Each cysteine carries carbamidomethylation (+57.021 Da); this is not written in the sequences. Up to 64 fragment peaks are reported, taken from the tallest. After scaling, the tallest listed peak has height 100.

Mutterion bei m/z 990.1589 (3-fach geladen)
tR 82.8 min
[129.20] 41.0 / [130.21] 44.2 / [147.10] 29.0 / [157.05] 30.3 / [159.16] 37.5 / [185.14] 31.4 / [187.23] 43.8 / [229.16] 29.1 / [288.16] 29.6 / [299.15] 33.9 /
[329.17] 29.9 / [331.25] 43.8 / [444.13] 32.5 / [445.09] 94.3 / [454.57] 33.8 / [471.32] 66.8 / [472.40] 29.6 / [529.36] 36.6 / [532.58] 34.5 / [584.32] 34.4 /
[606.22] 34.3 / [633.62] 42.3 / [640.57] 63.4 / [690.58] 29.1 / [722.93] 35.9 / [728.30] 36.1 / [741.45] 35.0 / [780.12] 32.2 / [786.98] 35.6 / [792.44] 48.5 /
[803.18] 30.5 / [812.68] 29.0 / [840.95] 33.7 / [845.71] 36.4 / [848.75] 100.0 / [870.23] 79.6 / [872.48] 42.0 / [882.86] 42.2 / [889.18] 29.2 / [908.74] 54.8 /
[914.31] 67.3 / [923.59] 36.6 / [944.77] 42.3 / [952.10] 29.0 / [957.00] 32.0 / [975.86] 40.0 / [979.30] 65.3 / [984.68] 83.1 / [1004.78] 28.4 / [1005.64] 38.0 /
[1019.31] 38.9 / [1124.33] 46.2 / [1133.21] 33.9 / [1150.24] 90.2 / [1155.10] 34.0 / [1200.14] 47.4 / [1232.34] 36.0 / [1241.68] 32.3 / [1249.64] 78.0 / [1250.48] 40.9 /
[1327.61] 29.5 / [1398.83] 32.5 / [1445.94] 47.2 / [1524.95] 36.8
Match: [Carbamyl]-WTSAPRPQLTDDLYNYDYRVPNLK (prob. 0.25); else other (prob. 0.75)
Neutral mass: 2967.455 Da
Ions assigned: {"y1": 147.10, "y4": 471.32, "y7": 889.18, "y8": 1004.78, "y15^2+": 944.77, "b2": 331.25, "b19^2+": 1200.14, "b20^2+": 1249.64, "y1-H2O": 129.20, "W immonium": 159.16}

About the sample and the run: The specimen is from Methylorubrum extorquens PA1. The sample: strain: PA1; material: bacterial cells. The protease here was trypsin. How were the spectra acquired? On Orbitrap Fusion, using HCD. Expect fragment mass errors of up to 0.5 m/z.